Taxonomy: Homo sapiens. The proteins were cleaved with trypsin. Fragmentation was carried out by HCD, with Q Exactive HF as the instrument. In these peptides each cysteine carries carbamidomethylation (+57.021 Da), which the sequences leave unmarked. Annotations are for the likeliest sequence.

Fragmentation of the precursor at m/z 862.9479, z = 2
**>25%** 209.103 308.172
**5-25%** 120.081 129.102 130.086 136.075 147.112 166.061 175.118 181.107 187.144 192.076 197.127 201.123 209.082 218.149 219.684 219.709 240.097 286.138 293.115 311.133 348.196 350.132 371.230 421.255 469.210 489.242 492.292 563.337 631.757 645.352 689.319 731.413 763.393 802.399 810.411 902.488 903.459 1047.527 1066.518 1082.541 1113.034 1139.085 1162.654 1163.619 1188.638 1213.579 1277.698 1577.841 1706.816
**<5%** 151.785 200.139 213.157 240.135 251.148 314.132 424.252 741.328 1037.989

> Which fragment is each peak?
175.118 y1 +R, 489.242 y4 +GQE, 689.319 y6 +AE, 802.399 y7 +I, 903.459 y8 +T, 1066.518 y9 +Y, 1213.579 y10 +F, 286.138 b3 +LGD, 120.081 F immonium, 136.075 Y immonium

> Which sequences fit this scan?
LGDLLFYTIAEGQER - 0.99

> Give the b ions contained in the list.
b3.

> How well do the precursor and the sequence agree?
The calculated m/z is 862.9463, so the error is +1.8 ppm.

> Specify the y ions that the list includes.
y1, y4, y6, y7, y8, y9 and y10.